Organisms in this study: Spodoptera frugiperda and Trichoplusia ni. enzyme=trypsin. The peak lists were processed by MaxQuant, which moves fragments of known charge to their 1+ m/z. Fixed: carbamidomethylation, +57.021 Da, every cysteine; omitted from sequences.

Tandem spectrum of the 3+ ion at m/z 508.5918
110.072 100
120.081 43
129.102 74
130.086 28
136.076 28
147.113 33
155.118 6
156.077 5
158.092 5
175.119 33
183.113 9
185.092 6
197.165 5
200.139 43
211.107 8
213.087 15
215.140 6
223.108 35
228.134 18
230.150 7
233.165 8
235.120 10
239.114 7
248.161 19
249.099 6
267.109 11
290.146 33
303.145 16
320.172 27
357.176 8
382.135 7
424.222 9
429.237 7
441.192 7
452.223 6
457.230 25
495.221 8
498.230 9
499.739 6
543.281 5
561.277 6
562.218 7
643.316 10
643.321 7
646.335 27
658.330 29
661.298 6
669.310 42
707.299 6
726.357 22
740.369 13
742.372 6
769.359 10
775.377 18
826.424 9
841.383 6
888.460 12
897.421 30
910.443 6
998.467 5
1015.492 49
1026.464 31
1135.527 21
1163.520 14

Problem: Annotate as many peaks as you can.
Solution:
immonium H: 110.072
y1-18: 129.102
y1-17: 130.086
immonium Y: 136.076
y1: 147.113
y2-18: 230.150
y2: 248.161
b2-17: 303.145
b2: 320.172
internal DEH: 382.135
a3: 429.237
b3: 457.230
internal LDEH: 495.221
b5: 669.310
internal PDLDEH: 707.299
y6: 742.372
b7: 897.421
a8: 998.467
b8: 1026.464
a9: 1135.527
b9: 1163.520

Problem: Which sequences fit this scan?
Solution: YRHPDLDEHITK 0.99

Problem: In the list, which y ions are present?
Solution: y1, y2 and y6.

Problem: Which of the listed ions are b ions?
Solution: b2, b3, b5, b7, b8 and b9.